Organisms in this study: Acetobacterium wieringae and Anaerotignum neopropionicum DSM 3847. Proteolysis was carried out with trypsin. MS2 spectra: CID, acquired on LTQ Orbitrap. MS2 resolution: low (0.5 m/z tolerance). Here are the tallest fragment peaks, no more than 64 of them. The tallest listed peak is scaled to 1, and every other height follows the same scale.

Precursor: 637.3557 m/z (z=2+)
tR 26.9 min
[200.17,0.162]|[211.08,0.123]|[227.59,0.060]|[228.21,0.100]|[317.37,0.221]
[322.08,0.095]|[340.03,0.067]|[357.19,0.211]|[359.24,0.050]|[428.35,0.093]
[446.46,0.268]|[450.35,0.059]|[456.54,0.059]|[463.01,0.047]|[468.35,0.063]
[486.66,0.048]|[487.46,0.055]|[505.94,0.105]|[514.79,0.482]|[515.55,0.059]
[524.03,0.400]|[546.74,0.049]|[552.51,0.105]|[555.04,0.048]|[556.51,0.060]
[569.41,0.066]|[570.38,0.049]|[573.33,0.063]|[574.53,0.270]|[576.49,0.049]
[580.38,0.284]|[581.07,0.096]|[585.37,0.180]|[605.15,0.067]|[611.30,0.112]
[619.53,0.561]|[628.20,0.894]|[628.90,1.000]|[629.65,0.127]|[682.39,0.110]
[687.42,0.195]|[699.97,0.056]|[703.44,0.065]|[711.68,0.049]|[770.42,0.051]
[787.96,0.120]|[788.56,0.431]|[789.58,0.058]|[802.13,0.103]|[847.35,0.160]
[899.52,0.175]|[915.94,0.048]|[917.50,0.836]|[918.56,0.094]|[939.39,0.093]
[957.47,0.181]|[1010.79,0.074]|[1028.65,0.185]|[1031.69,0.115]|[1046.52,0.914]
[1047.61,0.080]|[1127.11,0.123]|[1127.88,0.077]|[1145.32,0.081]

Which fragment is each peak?
317.37 is y3 +GIK; 446.46 is y4 +E; 574.53 is y5 +K; 687.42 is y6 +I; 788.56 is y7 +T; 917.50 is y8 +E; 1046.52 is y9 +E; 524.03 is y9(2+); 580.38 is y10(2+) +L; 228.21 is b2 +NL; 357.19 is b3 +E; 957.47 is b8; 428.35 is y4-18; 770.42 is y7-18; 899.52 is y8-18; 1028.65 is y9-18; 514.79 is y9-18(2+); 211.08 is b2-17; 340.03 is b3-17; 468.35 is b4-18; 569.41 is b5-18; 682.39 is b6-18; 939.39 is b8-18; 200.17 is a2; 628.20 is precursor-18(2+); 789.58 is y7 isotope; 918.56 is y8 isotope; 1047.61 is y9 isotope

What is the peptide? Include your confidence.
  NLEETIKEGIK, probability 99%

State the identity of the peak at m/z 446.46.
m/z 446.46 = y4; the last 4 residues (EGIK), charge 1+.

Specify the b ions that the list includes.
b2, b3 and b8.

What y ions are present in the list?
y3, y4, y5, y6, y7, y8, y9 and y10.

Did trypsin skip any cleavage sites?
The sequence shows 1: after K7.